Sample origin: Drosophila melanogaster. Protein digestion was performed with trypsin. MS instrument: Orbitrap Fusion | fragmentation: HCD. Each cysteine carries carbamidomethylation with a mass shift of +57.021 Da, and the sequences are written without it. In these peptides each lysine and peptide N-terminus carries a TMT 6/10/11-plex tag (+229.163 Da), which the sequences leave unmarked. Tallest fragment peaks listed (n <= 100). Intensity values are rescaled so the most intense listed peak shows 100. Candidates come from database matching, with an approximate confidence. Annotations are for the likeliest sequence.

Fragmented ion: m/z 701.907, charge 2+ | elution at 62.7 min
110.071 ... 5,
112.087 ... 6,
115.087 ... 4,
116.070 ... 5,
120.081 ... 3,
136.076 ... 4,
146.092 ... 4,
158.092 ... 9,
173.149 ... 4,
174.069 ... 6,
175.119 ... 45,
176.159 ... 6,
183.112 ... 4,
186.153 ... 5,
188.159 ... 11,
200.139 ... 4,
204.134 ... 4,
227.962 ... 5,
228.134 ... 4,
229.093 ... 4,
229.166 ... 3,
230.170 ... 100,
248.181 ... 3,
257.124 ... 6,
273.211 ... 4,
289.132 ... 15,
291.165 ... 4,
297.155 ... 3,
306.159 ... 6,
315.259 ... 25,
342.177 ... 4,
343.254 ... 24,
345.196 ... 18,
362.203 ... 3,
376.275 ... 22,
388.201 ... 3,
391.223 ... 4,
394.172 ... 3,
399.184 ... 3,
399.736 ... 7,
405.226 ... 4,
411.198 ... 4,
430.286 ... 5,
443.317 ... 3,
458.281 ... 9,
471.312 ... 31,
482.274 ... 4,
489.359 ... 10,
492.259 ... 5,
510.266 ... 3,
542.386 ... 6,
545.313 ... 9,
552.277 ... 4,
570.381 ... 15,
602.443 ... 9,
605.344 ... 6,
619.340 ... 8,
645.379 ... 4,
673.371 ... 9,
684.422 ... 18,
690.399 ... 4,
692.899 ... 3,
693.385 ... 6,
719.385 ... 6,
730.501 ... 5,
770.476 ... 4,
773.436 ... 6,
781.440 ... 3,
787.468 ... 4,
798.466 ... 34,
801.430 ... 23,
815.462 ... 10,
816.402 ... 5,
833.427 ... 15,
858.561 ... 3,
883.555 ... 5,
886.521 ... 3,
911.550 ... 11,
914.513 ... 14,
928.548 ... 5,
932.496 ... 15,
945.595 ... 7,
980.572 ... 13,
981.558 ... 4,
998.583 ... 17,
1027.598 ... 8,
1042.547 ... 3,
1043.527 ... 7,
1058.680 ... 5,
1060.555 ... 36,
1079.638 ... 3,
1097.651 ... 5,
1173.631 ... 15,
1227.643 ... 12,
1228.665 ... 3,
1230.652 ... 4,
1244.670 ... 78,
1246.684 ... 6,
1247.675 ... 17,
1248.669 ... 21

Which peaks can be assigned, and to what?
175.119 -> y1; 306.159 -> y2; 405.226 -> y3; 492.259 -> y4; 605.344 -> y5; 719.385 -> y6; 833.427 -> y7; 932.496 -> y8; 1060.555 -> y9; 343.254 -> b1; 471.312 -> b2; 570.381 -> b3; 684.422 -> b4; 798.466 -> b5; 911.550 -> b6; 998.583 -> b7; 1097.651 -> b8; 158.092 -> y1-17; 289.132 -> y2-17; 388.201 -> y3-17; 816.402 -> y7-17; 1042.547 -> y9-18; 1043.527 -> y9-17; 781.440 -> b5-17; 980.572 -> b7-18; 981.558 -> b7-17; 1079.638 -> b8-18; 315.259 -> a1; 443.317 -> a2; 542.386 -> a3; 770.476 -> a5; 883.555 -> a6; 692.899 -> prec-18(2+); 693.385 -> prec-17(2+); 342.177 -> internal-QVN; 112.087 -> Imm-R-17; 230.170 -> cleaved tag

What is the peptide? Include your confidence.
IQVNNLSVMR [almost certain]

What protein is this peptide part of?
Serine protease HTRA2, mitochondrial (HtrA2, Q9VFJ3), residues 195 to 204.